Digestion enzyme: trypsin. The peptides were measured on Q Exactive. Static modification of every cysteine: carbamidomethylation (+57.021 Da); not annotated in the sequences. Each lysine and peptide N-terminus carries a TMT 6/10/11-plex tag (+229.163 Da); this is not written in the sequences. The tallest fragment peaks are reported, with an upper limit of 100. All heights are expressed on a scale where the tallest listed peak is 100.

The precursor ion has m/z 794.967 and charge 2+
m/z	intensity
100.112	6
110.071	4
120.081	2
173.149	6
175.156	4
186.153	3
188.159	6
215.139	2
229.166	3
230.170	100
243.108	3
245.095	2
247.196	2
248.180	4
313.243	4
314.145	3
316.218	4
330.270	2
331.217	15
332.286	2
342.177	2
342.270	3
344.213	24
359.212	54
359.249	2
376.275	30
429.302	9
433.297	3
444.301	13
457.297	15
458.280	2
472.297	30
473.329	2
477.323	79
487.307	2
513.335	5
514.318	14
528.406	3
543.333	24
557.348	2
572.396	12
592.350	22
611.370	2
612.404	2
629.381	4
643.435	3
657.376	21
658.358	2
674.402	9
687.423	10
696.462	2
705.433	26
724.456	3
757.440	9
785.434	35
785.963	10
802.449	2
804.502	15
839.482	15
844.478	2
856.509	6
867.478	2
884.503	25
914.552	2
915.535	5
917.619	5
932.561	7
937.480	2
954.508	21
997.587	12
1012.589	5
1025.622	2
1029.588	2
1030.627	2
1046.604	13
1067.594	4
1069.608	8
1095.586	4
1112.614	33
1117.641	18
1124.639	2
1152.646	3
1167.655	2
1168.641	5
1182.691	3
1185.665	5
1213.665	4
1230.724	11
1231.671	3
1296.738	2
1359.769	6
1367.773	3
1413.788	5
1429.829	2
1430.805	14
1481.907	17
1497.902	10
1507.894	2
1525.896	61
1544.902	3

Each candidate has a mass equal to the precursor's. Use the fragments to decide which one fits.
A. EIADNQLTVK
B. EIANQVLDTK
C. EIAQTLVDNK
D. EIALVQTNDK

(B)
A count of matched b and y ions gives 9 for A, 18 for B, 8 for C and 8 for D.

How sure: near certain
Fragment assignments: 376.275 is y1 +K, 477.323 is y2 +T, 592.350 is y3 +D, 705.433 is y4 +L, 804.502 is y5 +V, 932.561 is y6 +Q, 1046.604 is y7 +N, 1117.641 is y8 +A, 1230.724 is y9 +I, 359.212 is b1 +E, 472.297 is b2 +I, 543.333 is b3 +A, 657.376 is b4 +N, 785.434 is b5 +Q, 884.503 is b6 +V, 997.587 is b7 +L, 1112.614 is b8 +D, 1213.665 is b9 +T, 359.249 is y1-NH3, 687.423 is y4-H2O, 914.552 is y6-H2O, 915.535 is y6-NH3, 867.478 is b6-NH3, 1095.586 is b8-NH3, 331.217 is a1, 444.301 is a2, 629.381 is a4, 757.440 is a5, 856.509 is a6, 1185.665 is a9, 785.963 is precursor-H2O++, 243.108 is int. NQ, 314.145 is int. ANQ, 342.177 is int. NQV, 230.170 is cleaved tag